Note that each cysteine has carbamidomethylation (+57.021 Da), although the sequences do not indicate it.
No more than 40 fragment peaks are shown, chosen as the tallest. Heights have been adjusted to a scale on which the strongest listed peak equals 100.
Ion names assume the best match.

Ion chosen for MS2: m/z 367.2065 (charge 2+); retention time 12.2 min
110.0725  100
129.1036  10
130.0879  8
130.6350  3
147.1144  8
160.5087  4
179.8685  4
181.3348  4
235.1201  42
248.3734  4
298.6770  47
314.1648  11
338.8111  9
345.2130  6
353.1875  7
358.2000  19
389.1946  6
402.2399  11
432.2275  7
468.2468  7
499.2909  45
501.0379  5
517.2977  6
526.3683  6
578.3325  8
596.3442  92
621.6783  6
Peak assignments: 147.1144 [y1], 345.2130 [y3], 402.2399 [y4], 499.2909 [y5], 596.3442 [y6], 298.6770 [y6^2], 235.1201 [b2], 389.1946 [b4], 129.1036 [y1-H2O], 130.0879 [y1-NH3], 578.3325 [y6-H2O], 314.1648 [b3-H2O], 468.2468 [b5-H2O], 358.2000 [precursor-H2O^2], 110.0725 [Imm-H]
Putative IDs:
* HPPGPTK | 0.99
Molecular formula: C33H52N10O9
Share of listed intensity explained: 86%
Bonds covered: 5 of 6
Taxon: Homo sapiens
Precursor neutral mass: 732.398 Da
Residues whose order the peaks leave open: P5-T6

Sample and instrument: The material is from Homo sapiens. Precursor fragmentation: HCD.